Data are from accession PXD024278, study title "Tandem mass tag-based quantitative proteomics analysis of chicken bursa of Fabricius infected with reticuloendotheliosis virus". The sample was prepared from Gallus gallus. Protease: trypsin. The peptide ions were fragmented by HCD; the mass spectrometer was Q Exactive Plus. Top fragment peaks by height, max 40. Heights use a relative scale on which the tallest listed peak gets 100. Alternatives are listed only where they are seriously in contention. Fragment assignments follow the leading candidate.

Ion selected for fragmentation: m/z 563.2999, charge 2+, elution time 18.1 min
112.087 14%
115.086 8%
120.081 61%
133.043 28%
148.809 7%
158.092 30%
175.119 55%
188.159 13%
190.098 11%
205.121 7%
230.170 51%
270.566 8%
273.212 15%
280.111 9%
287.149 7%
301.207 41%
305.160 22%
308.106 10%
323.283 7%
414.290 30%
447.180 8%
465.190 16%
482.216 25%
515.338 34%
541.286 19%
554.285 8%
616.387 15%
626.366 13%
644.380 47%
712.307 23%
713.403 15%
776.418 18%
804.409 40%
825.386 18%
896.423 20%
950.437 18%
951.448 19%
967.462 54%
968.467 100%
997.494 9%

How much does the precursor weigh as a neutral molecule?
The neutral mass is 1124.585 Da, from (m/z − 1.00728) × 2.

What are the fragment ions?
y(1) +R 175.119 | y(3) +C[+57.0215]F 482.216 | y(5) +TE 712.307 | y(6) +L 825.386 | b(1) +[+229.1629]-A 301.207 | b(2) +L 414.290 | b(3) +T 515.338 | b(4) +E 644.380 | b(5) +C[+57.0215] 804.409 | y(1)-NH3 158.092 | y(2)-NH3 305.160 | y(3)-NH3 465.190 | b(4)-H2O 626.366 | a(1) 273.212 | a(4) 616.387 | a(5) 776.418 | internal-C[+57.0215]F-CO 280.111 | internal-C[+57.0215]F 308.106 | immonium R-NH3 112.087 | immonium F 120.081 | immonium C(cam) 133.043 | whole tag 230.170

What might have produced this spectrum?
[+229.1629]-ALTEC[+57.0215]FR, 0.99